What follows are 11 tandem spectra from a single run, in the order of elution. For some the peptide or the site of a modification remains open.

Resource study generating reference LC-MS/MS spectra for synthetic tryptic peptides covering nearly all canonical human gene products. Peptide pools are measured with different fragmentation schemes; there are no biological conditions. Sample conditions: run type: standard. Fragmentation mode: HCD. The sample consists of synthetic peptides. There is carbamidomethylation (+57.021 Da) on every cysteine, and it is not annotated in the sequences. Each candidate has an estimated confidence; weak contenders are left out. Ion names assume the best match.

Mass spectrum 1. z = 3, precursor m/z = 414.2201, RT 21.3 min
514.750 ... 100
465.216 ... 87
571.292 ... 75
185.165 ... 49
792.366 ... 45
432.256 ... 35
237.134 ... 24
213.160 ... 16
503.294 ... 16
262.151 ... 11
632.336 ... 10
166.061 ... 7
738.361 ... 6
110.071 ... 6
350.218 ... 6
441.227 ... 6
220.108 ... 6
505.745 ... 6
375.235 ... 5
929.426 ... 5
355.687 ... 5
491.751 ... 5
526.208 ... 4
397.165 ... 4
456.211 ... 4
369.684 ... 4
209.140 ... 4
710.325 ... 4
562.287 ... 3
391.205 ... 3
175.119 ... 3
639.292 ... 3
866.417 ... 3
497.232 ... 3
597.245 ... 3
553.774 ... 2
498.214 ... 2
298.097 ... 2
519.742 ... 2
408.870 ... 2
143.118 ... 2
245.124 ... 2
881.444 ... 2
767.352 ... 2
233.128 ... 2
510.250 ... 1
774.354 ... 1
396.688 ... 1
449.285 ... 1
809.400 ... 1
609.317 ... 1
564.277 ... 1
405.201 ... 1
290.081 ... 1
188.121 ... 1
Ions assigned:
175.119  y1+
262.151  y2+
375.235  y3+
188.121  y3++
432.256  y4+
503.294  y5+
632.336  y6+
792.366  y7+
396.688  y7++
929.426  y8+
465.216  y8++
514.750  y9++
571.292  y10++
213.160  b2+
449.285  b4+
609.317  b5+
738.361  b6+
369.684  b6++
809.400  b7+
405.201  b7++
866.417  b8+
245.124  y2-NH3+
774.354  y7-H2O+
456.211  y8-H2O++
505.745  y9-H2O++
562.287  y10-H2O++
185.165  a2+
209.140  internal VH-CO
237.134  internal VH
290.081  internal CE
298.097  internal HC
350.218  internal LVH
397.165  internal VHC
510.250  internal LVHC
526.208  internal VHCE
110.071  Imm-H
Rank 1: VLVHCEAGISR
P(correct): 99%
Modified residues: only the fixed ones

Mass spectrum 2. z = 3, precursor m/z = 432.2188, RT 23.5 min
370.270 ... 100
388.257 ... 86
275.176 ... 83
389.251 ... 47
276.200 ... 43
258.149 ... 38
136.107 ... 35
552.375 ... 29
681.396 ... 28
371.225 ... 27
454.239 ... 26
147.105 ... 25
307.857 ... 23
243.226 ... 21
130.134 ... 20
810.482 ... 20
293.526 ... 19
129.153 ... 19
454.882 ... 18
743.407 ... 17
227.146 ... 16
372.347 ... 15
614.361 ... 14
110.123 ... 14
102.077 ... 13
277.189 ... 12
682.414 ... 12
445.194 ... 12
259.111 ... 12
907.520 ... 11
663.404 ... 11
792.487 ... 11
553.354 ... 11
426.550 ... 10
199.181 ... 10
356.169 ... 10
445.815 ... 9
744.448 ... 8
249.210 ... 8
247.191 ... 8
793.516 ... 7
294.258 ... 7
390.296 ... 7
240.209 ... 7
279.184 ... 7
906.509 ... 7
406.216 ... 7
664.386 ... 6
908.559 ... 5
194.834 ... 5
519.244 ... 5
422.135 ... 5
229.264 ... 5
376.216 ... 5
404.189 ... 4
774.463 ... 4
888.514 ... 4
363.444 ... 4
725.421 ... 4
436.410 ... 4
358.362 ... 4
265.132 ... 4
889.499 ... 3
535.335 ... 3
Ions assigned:
258.149  y2-H2O+
371.225  y3-H2O+
426.550  precursor-NH3+++
Rank 1: HHLPEEYLEK
P(correct): 60%
Runners-up: something unlisted 40%

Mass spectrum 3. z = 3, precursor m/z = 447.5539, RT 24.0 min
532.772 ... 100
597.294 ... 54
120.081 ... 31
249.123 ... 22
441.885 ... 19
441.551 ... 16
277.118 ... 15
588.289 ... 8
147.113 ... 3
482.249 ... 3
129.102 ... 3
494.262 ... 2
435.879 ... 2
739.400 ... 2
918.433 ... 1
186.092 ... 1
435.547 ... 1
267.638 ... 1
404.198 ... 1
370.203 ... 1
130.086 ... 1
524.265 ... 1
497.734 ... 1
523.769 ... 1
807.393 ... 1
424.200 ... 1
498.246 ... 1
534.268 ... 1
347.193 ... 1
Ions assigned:
147.113  y1+
347.193  y3+
494.262  y4+
807.393  y7+
404.198  y7++
482.249  y8++
532.772  y9++
597.294  y10++
277.118  b2+
534.268  b4+
267.638  b4++
424.200  b7++
497.734  b8++
129.102  y1-H2O+
130.086  y1-NH3+
523.769  y9-H2O++
588.289  y10-H2O++
249.123  a2+
441.551  precursor-H2O+++
120.081  Imm-F
441.885  precursor-H2O+++ isotope
Rank 1: FETRPSEFAEK
P(correct): 99%
Modified residues: none

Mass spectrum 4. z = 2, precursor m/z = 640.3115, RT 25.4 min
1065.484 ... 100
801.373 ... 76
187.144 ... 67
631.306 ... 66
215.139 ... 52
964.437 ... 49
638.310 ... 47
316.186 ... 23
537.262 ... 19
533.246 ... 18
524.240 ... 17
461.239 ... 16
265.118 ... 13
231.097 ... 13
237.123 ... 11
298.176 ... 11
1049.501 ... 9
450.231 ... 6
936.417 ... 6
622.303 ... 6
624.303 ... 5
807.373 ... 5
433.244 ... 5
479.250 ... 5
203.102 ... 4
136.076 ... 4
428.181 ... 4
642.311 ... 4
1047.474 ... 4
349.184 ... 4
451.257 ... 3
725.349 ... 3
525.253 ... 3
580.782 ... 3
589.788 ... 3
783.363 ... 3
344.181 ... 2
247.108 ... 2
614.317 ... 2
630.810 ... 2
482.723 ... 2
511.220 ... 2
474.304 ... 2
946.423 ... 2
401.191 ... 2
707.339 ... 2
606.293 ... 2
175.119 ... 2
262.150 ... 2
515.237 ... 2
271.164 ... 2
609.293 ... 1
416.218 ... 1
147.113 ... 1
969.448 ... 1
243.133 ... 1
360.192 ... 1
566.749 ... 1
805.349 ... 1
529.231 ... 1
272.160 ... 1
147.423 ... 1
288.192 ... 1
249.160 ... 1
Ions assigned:
175.119  y1+
262.150  y2+
349.184  y3+
450.231  y4+
537.262  y5+
638.310  y6+
801.373  y7+
401.191  y7++
964.437  y8+
482.723  y8++
1065.484  y9+
533.246  y9++
589.788  y10++
215.139  b2+
316.186  b3+
479.250  b4+
642.311  b5+
783.363  y7-H2O+
946.423  y8-H2O+
1047.474  y9-H2O+
524.240  y9-H2O++
580.782  y10-H2O++
298.176  b3-H2O+
461.239  b4-H2O+
624.303  b5-H2O+
725.349  b6-H2O+
187.144  a2+
288.192  a3+
451.257  a4+
614.317  a5+
631.306  precursor-H2O++
237.123  internal TY-CO
247.108  internal TY-H2O
265.118  internal TY
428.181  internal TYY
529.231  internal TYYT
136.076  Imm-Y
Rank 1: TLTYYTSTSSR
P(correct): 99%
Modified residues: none

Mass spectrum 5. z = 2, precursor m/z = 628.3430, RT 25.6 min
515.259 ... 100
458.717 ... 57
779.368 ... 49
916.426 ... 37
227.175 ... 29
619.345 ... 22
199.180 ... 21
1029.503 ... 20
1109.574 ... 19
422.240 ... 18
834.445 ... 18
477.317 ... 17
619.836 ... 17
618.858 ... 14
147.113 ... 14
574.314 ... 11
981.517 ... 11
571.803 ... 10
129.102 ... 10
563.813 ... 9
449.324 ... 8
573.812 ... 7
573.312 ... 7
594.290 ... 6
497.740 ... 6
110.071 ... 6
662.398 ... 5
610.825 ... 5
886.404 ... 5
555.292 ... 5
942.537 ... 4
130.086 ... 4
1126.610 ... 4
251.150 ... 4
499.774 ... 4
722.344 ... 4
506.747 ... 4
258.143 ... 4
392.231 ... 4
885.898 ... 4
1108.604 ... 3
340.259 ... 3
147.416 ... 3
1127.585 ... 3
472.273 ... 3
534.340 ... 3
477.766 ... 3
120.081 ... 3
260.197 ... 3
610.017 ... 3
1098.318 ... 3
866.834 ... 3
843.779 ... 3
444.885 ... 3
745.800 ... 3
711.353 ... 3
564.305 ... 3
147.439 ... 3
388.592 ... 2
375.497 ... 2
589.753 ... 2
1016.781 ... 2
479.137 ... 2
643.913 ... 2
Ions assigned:
147.113  y1+
422.240  y3+
594.290  y5+
722.344  y6+
779.368  y7+
916.426  y8+
458.717  y8++
1029.503  y9+
515.259  y9++
571.803  y10++
227.175  b2+
340.259  b3+
477.317  b4+
534.340  b5+
662.398  b6+
834.445  b8+
981.517  b9+
1109.574  b10+
555.292  b10++
129.102  y1-H2O+
130.086  y1-NH3+
258.143  y2-NH3+
506.747  y9-NH3++
199.180  a2+
449.324  a4+
619.836  precursor-NH3++
251.150  internal LH
110.071  Imm-H
120.081  Imm-F
Rank 1: LILHGQGDFQK
P(correct): 99%
Modified residues: none

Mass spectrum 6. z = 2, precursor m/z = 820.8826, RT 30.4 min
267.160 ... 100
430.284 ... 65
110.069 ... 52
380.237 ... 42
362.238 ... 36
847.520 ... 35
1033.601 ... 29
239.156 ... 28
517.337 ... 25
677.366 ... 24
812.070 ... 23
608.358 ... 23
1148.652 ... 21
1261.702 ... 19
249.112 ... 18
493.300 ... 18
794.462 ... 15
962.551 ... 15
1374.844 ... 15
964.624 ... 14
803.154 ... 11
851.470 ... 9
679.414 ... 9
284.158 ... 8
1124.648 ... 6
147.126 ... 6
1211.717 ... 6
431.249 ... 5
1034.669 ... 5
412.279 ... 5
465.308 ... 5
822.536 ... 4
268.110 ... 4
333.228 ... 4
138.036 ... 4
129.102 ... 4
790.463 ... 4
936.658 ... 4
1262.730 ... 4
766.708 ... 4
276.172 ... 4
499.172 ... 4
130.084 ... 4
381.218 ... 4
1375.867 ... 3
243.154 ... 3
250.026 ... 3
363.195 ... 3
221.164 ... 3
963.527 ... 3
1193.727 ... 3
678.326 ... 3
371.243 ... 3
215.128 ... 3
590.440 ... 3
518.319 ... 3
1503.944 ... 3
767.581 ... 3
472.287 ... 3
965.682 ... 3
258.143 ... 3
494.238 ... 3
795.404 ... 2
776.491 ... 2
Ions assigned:
129.102  y1-H2O+
130.084  y1-NH3+
258.143  y2-H2O+
110.069  Imm-H
Rank 1: HEILDADGICSPGEK
P(correct): 60%
Runners-up: something unlisted 40%

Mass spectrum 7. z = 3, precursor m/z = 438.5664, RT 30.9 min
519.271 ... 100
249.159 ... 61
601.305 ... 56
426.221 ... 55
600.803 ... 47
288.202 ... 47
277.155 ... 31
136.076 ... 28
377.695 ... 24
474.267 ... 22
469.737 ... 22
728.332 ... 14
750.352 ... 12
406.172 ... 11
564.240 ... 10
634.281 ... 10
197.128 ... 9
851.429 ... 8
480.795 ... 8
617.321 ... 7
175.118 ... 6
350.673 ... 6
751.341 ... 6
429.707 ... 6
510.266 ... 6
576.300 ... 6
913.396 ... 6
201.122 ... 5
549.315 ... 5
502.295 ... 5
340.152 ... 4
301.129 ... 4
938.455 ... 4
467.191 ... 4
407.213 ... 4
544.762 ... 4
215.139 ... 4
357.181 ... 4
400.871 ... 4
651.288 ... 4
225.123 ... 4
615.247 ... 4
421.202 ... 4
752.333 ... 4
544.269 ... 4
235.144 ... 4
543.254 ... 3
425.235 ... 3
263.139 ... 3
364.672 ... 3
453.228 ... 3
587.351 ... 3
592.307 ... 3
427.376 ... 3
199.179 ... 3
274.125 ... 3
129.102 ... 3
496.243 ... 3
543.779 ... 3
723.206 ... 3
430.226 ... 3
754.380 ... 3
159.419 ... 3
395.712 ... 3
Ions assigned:
175.118  y1+
288.202  y2+
502.295  y4+
617.321  y5+
754.380  y6+
377.695  y6++
851.429  y7+
426.221  y7++
938.455  y8+
469.737  y8++
519.271  y9++
600.803  y10++
400.871  y10+++
277.155  b2+
510.266  y9-H2O++
249.159  a2+
235.144  internal YV-CO
263.139  internal YV
564.240  internal PHDVD
136.076  Imm-Y
601.305  y10++ isotope
Rank 1: LYVSPHDVDIR
P(correct): 99%
Modified residues: none

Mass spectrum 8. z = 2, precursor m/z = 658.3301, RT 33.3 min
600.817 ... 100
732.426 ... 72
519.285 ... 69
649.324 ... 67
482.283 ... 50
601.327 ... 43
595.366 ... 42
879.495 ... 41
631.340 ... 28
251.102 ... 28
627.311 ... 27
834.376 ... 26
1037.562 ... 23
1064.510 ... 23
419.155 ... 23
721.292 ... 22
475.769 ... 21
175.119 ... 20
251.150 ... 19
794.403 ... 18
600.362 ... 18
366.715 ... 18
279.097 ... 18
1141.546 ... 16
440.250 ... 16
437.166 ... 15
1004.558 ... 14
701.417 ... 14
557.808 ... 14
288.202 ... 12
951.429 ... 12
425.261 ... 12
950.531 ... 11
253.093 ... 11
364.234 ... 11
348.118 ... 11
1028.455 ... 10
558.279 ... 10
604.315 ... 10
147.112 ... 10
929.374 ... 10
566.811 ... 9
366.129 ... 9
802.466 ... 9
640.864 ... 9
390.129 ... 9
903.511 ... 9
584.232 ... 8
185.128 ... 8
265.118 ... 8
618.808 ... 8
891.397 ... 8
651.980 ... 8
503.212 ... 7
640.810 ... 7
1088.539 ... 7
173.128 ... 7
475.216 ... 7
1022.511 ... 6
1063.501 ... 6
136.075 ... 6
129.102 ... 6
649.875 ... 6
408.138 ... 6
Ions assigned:
175.119  y1+
288.202  y2+
425.261  y3+
482.283  y4+
595.366  y5+
732.426  y6+
366.715  y6++
879.495  y7+
440.250  y7++
950.531  y8+
475.769  y8++
1037.562  y9+
519.285  y9++
600.817  y10++
279.097  b2+
366.129  b3+
437.166  b4+
584.232  b5+
721.292  b6+
834.376  b7+
891.397  b8+
1028.455  b9+
1141.546  b10+
348.118  b3-H2O+
419.155  b4-H2O+
251.102  a2+
649.324  precursor-H2O++
251.150  internal HL
136.075  Imm-Y
Rank 1: DYSAFHLGHLR
P(correct): 99%
Modified residues: none

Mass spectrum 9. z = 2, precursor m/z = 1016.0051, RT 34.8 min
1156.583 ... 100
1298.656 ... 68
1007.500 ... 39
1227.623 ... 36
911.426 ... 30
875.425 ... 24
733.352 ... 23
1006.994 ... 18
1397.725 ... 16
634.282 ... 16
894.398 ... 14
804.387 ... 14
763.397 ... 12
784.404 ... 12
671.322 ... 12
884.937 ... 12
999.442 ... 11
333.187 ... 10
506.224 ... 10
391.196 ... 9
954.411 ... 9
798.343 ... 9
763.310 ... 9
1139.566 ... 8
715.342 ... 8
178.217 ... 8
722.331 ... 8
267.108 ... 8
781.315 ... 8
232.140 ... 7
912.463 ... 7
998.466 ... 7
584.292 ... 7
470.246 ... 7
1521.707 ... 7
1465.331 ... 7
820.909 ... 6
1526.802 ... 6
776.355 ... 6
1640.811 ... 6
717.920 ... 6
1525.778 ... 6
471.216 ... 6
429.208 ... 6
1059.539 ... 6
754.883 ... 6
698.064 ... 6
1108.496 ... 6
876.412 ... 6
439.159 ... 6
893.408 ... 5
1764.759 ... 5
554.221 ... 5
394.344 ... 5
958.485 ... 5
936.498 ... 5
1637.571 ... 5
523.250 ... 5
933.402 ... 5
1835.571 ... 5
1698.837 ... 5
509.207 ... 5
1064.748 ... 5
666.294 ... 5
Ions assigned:
232.140  y2+
333.187  y3+
470.246  y4+
584.292  y5+
671.322  y6+
784.404  y7+
912.463  y8+
1059.539  y9+
1156.583  y10+
1227.623  y11+
1298.656  y12+
1397.725  y13+
1525.778  y14+
763.397  y14++
1640.811  y15+
820.909  y15++
884.937  y16++
391.196  b3+
506.224  b4+
634.282  b5+
733.352  b6+
804.387  b7+
875.425  b8+
1139.566  y10-NH3+
754.883  y14-NH3++
715.342  b6-H2O+
1006.994  precursor-H2O++
1007.500  precursor-NH3++
471.216  internal VQDQ
Rank 1: YVQDQVAAPFQLSNHTGR
P(correct): 99%
Modified residues: none

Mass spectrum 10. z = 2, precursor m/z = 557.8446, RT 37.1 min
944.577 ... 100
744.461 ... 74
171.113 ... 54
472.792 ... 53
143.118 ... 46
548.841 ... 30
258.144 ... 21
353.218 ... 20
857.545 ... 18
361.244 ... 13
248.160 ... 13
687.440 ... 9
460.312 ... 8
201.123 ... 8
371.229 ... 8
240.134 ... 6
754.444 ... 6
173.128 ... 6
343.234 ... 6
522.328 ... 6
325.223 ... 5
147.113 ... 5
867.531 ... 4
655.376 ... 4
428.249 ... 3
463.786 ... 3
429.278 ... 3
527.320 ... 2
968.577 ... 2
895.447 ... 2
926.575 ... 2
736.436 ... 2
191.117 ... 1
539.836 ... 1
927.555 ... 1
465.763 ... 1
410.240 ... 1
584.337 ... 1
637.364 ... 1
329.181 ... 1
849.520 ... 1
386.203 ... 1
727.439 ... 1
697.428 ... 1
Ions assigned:
147.113  y1+
248.160  y2+
361.244  y3+
460.312  y4+
687.440  y6+
744.461  y7+
857.545  y8+
429.278  y8++
944.577  y9+
472.792  y9++
522.328  y10++
171.113  b2+
258.144  b3+
371.229  b4+
428.249  b5+
655.376  b7+
754.444  b8+
867.531  b9+
968.577  b10+
343.234  y3-H2O+
727.439  y7-NH3+
926.575  y9-H2O+
927.555  y9-NH3+
463.786  y9-H2O++
240.134  b3-H2O+
353.218  b4-H2O+
410.240  b5-H2O+
637.364  b7-H2O+
736.436  b8-H2O+
849.520  b9-H2O+
143.118  a2+
548.841  precursor-H2O++
173.128  internal SL-CO
201.123  internal SL
386.203  internal SLGQ
Rank 1: AVSLGQVVITK
P(correct): 99%
Modified residues: none

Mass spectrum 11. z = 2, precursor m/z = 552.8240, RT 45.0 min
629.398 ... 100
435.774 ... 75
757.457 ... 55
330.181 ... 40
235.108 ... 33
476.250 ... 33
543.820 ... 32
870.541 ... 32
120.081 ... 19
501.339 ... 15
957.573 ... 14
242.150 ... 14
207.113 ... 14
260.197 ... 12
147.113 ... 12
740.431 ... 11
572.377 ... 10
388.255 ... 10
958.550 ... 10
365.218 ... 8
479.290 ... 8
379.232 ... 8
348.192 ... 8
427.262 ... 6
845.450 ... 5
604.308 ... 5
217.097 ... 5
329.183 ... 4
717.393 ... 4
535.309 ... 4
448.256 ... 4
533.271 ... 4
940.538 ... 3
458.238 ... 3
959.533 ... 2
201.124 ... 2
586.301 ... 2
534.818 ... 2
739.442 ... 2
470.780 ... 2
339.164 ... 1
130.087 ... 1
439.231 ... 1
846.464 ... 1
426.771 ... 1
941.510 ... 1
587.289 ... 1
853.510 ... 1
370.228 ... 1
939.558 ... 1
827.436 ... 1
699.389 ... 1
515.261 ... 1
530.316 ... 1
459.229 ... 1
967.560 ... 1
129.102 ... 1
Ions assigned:
147.113  y1+
260.197  y2+
388.255  y3+
501.339  y4+
572.377  y5+
629.398  y6+
757.457  y7+
379.232  y7++
870.541  y8+
435.774  y8++
957.573  y9+
479.290  y9++
235.108  b2+
348.192  b3+
476.250  b4+
533.271  b5+
604.308  b6+
717.393  b7+
845.450  b8+
129.102  y1-H2O+
130.087  y1-NH3+
740.431  y7-NH3+
853.510  y8-NH3+
427.262  y8-NH3++
939.558  y9-H2O+
470.780  y9-NH3++
217.097  b2-H2O+
330.181  b3-H2O+
458.238  b4-H2O+
515.261  b5-H2O+
586.301  b6-H2O+
699.389  b7-H2O+
827.436  b8-H2O+
941.510  b9-NH3+
207.113  a2+
448.256  a4+
543.820  precursor-H2O++
201.124  internal SL
242.150  internal LQ
329.183  internal SLQ
120.081  Imm-F
Rank 1: FSLQGALQLK
P(correct): 99%
Modified residues: none